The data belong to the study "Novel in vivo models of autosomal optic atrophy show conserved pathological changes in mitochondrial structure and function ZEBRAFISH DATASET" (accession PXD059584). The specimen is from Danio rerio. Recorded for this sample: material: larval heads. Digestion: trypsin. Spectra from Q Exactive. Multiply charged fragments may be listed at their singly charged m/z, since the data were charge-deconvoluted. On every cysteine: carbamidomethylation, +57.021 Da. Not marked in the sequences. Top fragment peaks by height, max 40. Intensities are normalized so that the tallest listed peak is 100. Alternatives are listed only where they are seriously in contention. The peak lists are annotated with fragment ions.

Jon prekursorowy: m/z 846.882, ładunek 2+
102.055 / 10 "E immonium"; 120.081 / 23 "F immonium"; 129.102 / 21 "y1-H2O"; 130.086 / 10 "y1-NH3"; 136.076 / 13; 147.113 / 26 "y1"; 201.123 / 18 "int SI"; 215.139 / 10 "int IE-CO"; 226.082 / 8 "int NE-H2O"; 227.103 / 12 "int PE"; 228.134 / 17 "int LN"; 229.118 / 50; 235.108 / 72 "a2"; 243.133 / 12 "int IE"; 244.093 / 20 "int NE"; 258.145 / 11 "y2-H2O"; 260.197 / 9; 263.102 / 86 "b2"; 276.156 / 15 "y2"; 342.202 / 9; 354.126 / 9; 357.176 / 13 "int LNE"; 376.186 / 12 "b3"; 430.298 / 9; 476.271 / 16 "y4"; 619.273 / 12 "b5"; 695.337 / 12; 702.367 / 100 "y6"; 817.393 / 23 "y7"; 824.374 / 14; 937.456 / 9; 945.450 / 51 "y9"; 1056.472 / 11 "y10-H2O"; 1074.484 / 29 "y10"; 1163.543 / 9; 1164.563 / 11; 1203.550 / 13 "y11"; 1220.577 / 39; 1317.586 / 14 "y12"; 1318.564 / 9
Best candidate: DFLNEEGADPESIEK
Posterior probability: 99%
Modifications: none | Calculated monoisotopic mass: 1691.7526 Da | Share of listed intensity explained: 77% | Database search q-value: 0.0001 | Protein match: Laminin subunit beta-1 isoform X1 (lamb2l, A0A8M9PDX2)